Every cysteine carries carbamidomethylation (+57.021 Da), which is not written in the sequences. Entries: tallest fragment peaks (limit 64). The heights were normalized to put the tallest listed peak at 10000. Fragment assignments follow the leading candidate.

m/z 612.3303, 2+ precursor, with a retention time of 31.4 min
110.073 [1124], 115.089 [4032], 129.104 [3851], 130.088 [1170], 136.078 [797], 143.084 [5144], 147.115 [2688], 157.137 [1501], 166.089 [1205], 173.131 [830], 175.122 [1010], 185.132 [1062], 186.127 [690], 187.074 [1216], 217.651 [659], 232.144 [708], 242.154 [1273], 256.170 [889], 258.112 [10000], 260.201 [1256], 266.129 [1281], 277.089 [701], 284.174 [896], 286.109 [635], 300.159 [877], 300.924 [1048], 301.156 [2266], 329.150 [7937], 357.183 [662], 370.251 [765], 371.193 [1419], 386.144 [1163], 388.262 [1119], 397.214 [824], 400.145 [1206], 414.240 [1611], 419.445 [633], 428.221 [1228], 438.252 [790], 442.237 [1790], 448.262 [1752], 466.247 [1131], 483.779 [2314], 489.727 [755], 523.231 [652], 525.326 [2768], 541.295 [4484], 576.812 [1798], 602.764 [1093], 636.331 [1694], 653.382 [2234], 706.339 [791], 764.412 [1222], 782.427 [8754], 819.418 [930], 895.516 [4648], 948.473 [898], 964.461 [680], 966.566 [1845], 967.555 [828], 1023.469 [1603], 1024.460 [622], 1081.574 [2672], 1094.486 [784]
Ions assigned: 147.115 is y1 +K, 260.201 is y2 +L, 388.262 is y3 +Q, 525.326 is y4 +H, 653.382 is y5 +Q, 782.427 is y6 +E, 895.516 is y7 +I, 448.262 is y7²⁺, 483.779 is y8²⁺ +A, 1081.574 is y9 +D, 541.295 is y9²⁺, 576.812 is y10²⁺ +A, 143.084 is b2 +AA, 258.112 is b3 +D, 329.150 is b4 +A, 442.237 is b5 +I, 964.461 is b9, 129.104 is y1-H2O, 130.088 is y1-NH3, 370.251 is y3-H2O, 764.412 is y6-H2O, 115.089 is a2, 301.156 is a4, 414.240 is a5, 157.137 is AI-CO internal, 185.132 is AI internal, 187.074 is AD internal, 242.154 is QL internal, 266.129 is QH internal, 300.159 is DAI internal, 523.231 is EQHQ internal, 110.073 is immonium H
Shortlist:
1) AADAIEQHQLK [0.99]
Calculated monoisotopic mass: 1222.6306 Da | Precursor error: +12.6 ppm | Explained intensity: 74% | Cleavages seen: 10 of 10 | Measured neutral mass: 1222.646 Da | Peptide ends: one end was not made by the enzyme | Order not shown by the fragments: none

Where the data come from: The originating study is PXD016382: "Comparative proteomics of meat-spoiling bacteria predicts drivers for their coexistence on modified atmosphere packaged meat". Conditions of this sample: material: bacterial cells; medium: meat simulation medium; time: exponential growth phase. Enzyme: trypsin. Fragmentation was carried out by HCD, with Q Exactive HF-X as the instrument.